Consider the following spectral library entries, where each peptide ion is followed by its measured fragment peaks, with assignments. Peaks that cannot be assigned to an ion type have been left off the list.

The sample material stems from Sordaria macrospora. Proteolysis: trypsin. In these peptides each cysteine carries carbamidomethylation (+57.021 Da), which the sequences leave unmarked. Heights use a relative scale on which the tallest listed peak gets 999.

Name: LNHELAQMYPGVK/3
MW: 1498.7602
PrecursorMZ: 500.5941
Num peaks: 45
104.051 115 M immonium
110.071 65 H immonium
129.102 77 y1-H2O
130.086 45 y1-NH3
136.075 340 Y immonium
147.113 85 y1
155.081 163 int(PG)
200.103 53 int(AQ)
200.631 26 y4(2+)
246.182 74 y2
252.108 50 int(NH)
254.149 158 int(PGV)
295.109 13 int(MY)
303.203 97 y3
318.144 48 int(YPG)
347.180 11 b3-H2O
362.181 24 int(HEL-H2O)
365.191 79 b3
380.195 32 int(HEL)
381.153 50 int(NHE)
382.244 39 y4-H2O
395.201 13 b7-NH3(2+)
400.255 999 y4
417.213 44 int(YPGV)
451.229 18 int(HELA)
466.240 61 a4
476.225 43 b4-H2O
477.210 54 b4-NH3
494.235 304 b4
563.318 312 y5
589.308 13 b5-H2O
590.289 33 b5-NH3
607.319 279 b5
650.364 15 a6
660.348 16 b6-H2O
661.322 38 b6-NH3
678.354 214 b6
694.357 304 y6
789.379 27 b7-NH3
805.394 226 y7-NH3
806.409 225 b7
822.416 68 y7
876.423 22 y8-NH3
893.454 11 y8
937.456 65 b8
Confidence in the match: 99%

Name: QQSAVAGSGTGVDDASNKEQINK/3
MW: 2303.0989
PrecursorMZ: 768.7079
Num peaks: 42
159.075 92 int(SA)
171.113 43 int(AV)
216.095 28 int(QS)
239.113 202 b2-H2O
240.098 404 b2-NH3
240.133 46 int(KE-H2O)
243.144 34 y4-NH3(2+)
244.128 99 y2-NH3
257.125 253 b2
258.145 96 int(KE)
261.155 550 y2
326.150 75 b3-H2O
327.129 544 b3-NH3
344.155 54 b3
374.238 176 y3
386.202 39 int(KEQ)
397.182 175 b4-H2O
398.167 999 b4-NH3
415.192 47 b4
459.218 44 int(SNKE)
496.252 187 b5-H2O
497.237 388 b5-NH3
502.297 154 y4
567.289 142 b6-H2O
624.309 46 b7-H2O
631.342 236 y5
709.342 47 y13(2+)
711.335 59 b8-H2O
759.429 49 y6
763.026 147 precursor-NH3(3+)
851.897 57 y17-NH3(2+)
860.397 146 y17(2+)
873.473 232 y7
887.424 107 b10
895.938 265 y18(2+)
926.430 255 b11-H2O
943.473 39 y8-NH3
960.511 277 y8
1031.542 359 y9
1129.555 57 y10-NH3
1261.600 684 y11
1417.706 243 y13
Confidence in the match: 99%

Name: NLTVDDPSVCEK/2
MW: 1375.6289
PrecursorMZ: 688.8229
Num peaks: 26
102.055 37 E immonium
129.102 101 y1-H2O
130.086 15 y1-NH3
147.112 40 y1
173.128 213 int(TV-CO)
183.112 138 int(TV-H2O)
200.139 737 a2
201.123 88 int(TV)
211.108 50 b2-NH3
213.086 19 int(DP)
215.139 26 int(LT)
228.134 357 b2
311.170 340 b3-H2O
312.155 22 b3-NH3
329.182 75 b3
410.237 20 b4-H2O
431.179 28 int(TVDD)
436.186 248 y3
535.254 40 y4
622.278 31 y5
701.336 22 y6-H2O
719.338 999 y6
834.363 144 y7
949.396 351 y8
1048.454 255 y9
1149.510 402 y10
Confidence in the match: 99%

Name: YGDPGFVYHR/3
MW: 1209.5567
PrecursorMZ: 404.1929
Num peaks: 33
110.072 17 H immonium
120.081 143 F immonium
127.087 28 int(PG-CO)
136.076 999 Y immonium
145.060 21 int(GD-CO)
155.082 148 int(PG)
173.055 13 int(GD)
175.119 153 y1
185.092 24 int(DP-CO)
193.097 45 a2
213.087 11 int(DP)
221.092 45 b2
238.123 16 y3(2+)
270.107 47 int(GDP)
295.150 22 y2-NH3
301.129 15 int(YH)
302.149 116 int(PGF)
312.177 105 y2
327.130 14 int(GDPG)
336.118 53 b3
389.702 34 y6(2+)
401.218 32 int(PGFV)
438.230 300 y7(2+)
458.214 29 y3-NH3
475.242 416 y3
490.192 64 b5
574.310 273 y4
637.261 62 b6
701.335 12 int(PGFVYH)
721.375 216 y5
761.363 10 y6-NH3
778.398 512 y6
875.454 87 y7
Confidence in the match: 99%

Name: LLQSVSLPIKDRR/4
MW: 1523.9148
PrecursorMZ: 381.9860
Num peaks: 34
112.087 35 R-NH3 immonium
159.113 76 int(SV-CO)
173.129 142 int(SL-CO)
175.119 293 y1
187.108 54 int(SV)
198.087 87 int(QS-H2O)
199.180 321 a2
201.124 49 int(SL)
216.099 58 int(QS)
227.176 106 b2
242.150 66 int(LQ)
256.130 16 int(SVS-H2O)
274.139 21 int(SVS)
314.194 20 y2-NH3
331.220 363 y2
355.235 57 b3
383.738 22 y6-H2O(2+)
442.266 69 b4
449.285 39 y7(2+)
454.264 126 int(PIKD)
484.293 32 y8-NH3(2+)
523.323 136 b5-H2O
542.333 24 y9(2+)
557.319 55 y4-NH3
574.334 64 y4
610.362 65 b6-H2O
628.371 68 b6
687.427 71 y5
766.466 16 y6-H2O
767.460 172 y6-NH3
784.472 999 y6
984.593 431 y8
1170.687 142 y10
1281.741 173 y11-NH3
Confidence in the match: 99%

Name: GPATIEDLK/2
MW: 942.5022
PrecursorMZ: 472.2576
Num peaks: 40
74.060 89 T immonium
84.045 37 E-H2O immonium
84.081 170 K-NH3 immonium
86.097 424 L/I immonium
101.108 21 K immonium
102.055 30 E immonium
127.087 984 a2
129.102 253 y1-H2O
130.086 120 y1-NH3
141.102 91 int(PA-CO)
147.113 338 y1
155.081 999 b2
169.097 78 int(PA)
187.144 39 int(TI-CO)
197.129 97 int(TI-H2O)
198.124 37 a3
215.139 148 int(TI)
226.119 221 b3
242.186 39 y2-H2O
245.078 22 int(ED)
252.135 26 int(PAT-H2O)
260.197 633 y2
270.144 23 int(PAT)
299.171 31 a4
309.155 100 b4-H2O
327.166 27 b4
357.210 33 y3-H2O
358.158 111 int(IED)
375.224 157 y3
434.741 107 y8-H2O(2+)
443.749 152 y8(2+)
459.208 132 int(TIED)
463.252 25 precursor-H2O(2+)
486.253 35 y4-H2O
504.264 266 y4
617.351 356 y5
666.308 56 b7-H2O
718.397 473 y6
771.432 41 y7-H2O
789.434 480 y7
Confidence in the match: 99%